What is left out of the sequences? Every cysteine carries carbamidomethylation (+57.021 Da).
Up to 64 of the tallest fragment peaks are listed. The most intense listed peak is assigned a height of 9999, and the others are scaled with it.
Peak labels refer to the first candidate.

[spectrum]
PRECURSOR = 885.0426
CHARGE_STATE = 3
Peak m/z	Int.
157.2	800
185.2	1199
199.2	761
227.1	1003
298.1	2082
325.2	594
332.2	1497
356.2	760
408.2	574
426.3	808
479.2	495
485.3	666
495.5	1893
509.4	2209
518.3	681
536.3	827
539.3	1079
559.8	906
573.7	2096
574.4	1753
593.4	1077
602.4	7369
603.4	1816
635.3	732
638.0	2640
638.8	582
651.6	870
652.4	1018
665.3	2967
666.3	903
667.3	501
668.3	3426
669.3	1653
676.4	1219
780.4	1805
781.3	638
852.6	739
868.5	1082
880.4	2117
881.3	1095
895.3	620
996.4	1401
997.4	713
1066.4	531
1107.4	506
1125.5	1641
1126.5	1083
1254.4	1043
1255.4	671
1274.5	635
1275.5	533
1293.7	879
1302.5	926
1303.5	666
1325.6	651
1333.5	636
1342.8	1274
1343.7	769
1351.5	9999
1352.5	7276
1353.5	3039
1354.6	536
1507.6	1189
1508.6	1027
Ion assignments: 185.2 y1, 298.1 b2, 332.2 y2, 408.2 b3-H2O, 426.3 b3, 509.4 b8++, 518.3 y4, 539.3 b4, 573.7 b9++, 602.4 b10++, 651.6 b11++, 665.3 y5, 666.3 y5 M+1, 668.3 b5, 669.3 b5 M+1, 676.4 y11++, 780.4 y6, 781.3 y6 M+1, 880.4 b7, 881.3 b7 M+1, 895.3 y7, 996.4 y8, 997.4 y8 M+1, 1107.4 y9-H2O, 1125.5 y9, 1126.5 y9 M+1, 1254.4 y10, 1255.4 y10 M+1, 1302.5 b11, 1303.5 b11 M+1, 1333.5 y11-H2O, 1351.5 y11, 1352.5 y11 M+1, 1507.6 y13, 1508.6 y13 M+1
Proposed peptides:
* HCQLEPDHEGVPEETDDFGEFR[Label:13C(6)15N(4)], 99%
Molecular formula: C106[13C]6H159N27[15N]4O42S; Intensity explained: 69%; Neutral mass: 2652.106 Da; Residues the ladder does not order: H1-C2, P6-D7, G19-E20

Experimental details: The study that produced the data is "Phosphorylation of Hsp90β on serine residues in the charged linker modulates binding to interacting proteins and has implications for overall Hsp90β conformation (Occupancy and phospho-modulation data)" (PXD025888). The sample was taken from Homo sapiens. Acquisition was done on Orbitrap Fusion. Fragment m/z values are accurate only to about 0.5.